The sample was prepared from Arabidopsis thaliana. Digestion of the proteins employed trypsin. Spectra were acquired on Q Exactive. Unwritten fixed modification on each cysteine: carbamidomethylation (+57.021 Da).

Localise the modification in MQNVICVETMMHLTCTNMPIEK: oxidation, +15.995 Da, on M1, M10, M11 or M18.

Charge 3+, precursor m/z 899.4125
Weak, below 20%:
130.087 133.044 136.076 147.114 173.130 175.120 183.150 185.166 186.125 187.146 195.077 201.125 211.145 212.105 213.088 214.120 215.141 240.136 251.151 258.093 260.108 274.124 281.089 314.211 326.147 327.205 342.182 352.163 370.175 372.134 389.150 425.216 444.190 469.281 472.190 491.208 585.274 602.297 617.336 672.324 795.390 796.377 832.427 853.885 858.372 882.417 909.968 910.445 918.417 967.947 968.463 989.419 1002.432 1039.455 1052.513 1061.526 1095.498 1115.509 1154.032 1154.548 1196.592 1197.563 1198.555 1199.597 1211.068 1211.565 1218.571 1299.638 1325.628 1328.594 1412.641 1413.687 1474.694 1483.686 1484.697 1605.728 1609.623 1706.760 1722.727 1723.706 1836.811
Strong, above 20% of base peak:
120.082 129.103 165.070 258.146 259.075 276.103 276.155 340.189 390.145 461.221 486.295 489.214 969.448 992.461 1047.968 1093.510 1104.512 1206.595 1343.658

On the basis of b2 at 276.103, b3 at 390.145 and b4 at 489.214, the site that fits is M1, not M10. Agreement with b2 at 276.103, b3 at 390.145 and b4 at 489.214 is found for M1 but not for M11. The ion evidence from b2 at 276.103, b3 at 390.145 and b4 at 489.214 matches a modified M1 and not a modification on M18. M1 bears the modification, and the peptide is M[+15.9949]QNVICVETMMHLTCTNMPIEK.

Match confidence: secure, 99%
Identified fragments:
129.103: y1-18
130.087: y1-17
133.044: imm C(cam)
147.114: y1
183.150: int. PI-28
186.125: int. NV-28
187.146: int. LT-28
211.145: int. PI
212.105: b2-64
214.120: int. NV
215.141: int. LT
251.151: int. HL
258.093: b2-18
258.146: y2-18
259.075: b2-17
260.108: int. CV
274.124: int. IC
276.103: b2
276.155: y2
326.147: b3-64
327.205: int. NVI
340.189: int. PIE
342.182: int. QNV
372.134: b3-18
389.150: int. CVE
390.145: b3
425.216: b4-64
444.190: int. TNMP
461.221: a4
472.190: b4-17
486.295: y4
489.214: b4
585.274: b5-17
602.297: b5
617.336: y5
672.324: y11(2+)
832.427: y7
853.885: y14(2+)
918.417: y15(2+)
967.947: y16(2+)
992.461: y8
1039.455: y17-17(2+)
1047.968: y17(2+)
1093.510: y9
1095.498: y18-18(2+)
1104.512: y18(2+)
1154.032: y19(2+)
1206.595: y10
1211.068: y20(2+)
1211.565: y20(2+) iso1
1325.628: y11-18
1343.658: y11
1474.694: y12
1605.728: y13
1706.760: y14